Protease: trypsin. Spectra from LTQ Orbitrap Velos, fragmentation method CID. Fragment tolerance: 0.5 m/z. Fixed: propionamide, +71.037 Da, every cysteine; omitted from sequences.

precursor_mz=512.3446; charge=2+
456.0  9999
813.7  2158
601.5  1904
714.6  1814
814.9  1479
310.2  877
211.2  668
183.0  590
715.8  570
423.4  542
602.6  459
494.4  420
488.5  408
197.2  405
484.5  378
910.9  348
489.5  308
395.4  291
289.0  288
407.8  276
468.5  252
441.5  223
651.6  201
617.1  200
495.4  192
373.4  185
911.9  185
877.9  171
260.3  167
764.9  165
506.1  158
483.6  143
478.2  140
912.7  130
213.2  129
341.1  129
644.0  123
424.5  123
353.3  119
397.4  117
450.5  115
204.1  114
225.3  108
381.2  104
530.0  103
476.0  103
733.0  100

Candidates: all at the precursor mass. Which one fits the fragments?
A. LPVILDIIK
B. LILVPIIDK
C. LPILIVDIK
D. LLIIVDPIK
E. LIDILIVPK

Which one? A, LPVILDIIK. Matched b and y ions: 14 for A, 4 for B, 7 for C, 5 for D and 3 for E.

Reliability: 99%
Annotated peaks:
488.5 → y4
601.5 → y5
714.6 → y6
813.7 → y7
456.0 → y8++
211.2 → b2
310.2 → b3
423.4 → b4
651.6 → b6
395.4 → a4
424.5 → b4 isotope
602.6 → y5 isotope
715.8 → y6 isotope